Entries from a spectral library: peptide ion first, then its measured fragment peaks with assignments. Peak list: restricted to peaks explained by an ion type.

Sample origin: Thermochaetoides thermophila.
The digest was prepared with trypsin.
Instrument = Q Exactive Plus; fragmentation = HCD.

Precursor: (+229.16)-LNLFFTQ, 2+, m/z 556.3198
101.071/2 "Imm-Q",
120.080/54 "Imm-F",
147.076/49 "y1",
221.128/2 "internal FT-CO",
230.113/7 "y2-H2O",
230.169/7 "whole tag",
231.097/7 "y2-NH3",
231.112/2 "internal FT-H2O",
248.123/38 "y2",
249.123/5 "internal FT",
315.258/3 "a1",
343.253/9 "b1",
377.181/9 "y3-H2O",
395.191/2 "y3",
429.301/2 "a2",
457.296/33 "b2",
542.385/20 "a3",
547.314/4 "parent-H2O 2+",
570.379/79 "b3",
689.453/19 "a4",
700.423/1 "b4-NH3",
717.448/100 "b4",
836.521/16 "a5",
864.516/41 "b5",
937.568/5 "a6",
947.555/3 "b6-H2O",
965.563/8 "b6"
Confidence: very high, 99%

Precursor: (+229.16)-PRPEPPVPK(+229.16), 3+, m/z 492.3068
230.169/21 "whole tag",
237.167/11 "y2 2+",
242.165/4 "b2 2+",
282.179/2 "b3-NH3 2+",
294.180/2 "internal PPV",
355.212/40 "b4 2+",
376.274/20 "y1",
383.754/10 "y5 2+",
395.226/5 "b5-NH3 2+",
403.738/36 "b5 2+",
452.265/38 "b6 2+",
466.298/5 "b2-NH3",
473.327/100 "y2",
483.322/2 "b2",
486.303/2 "parent-H2O 3+",
501.799/22 "b7 2+",
572.395/5 "y3",
669.449/9 "y4",
681.427/3 "a4",
692.391/16 "b4-NH3",
709.419/11 "b4",
766.501/20 "y5",
806.477/3 "b5",
974.597/13 "a7",
1002.592/12 "b7"
Confidence: very high, 99%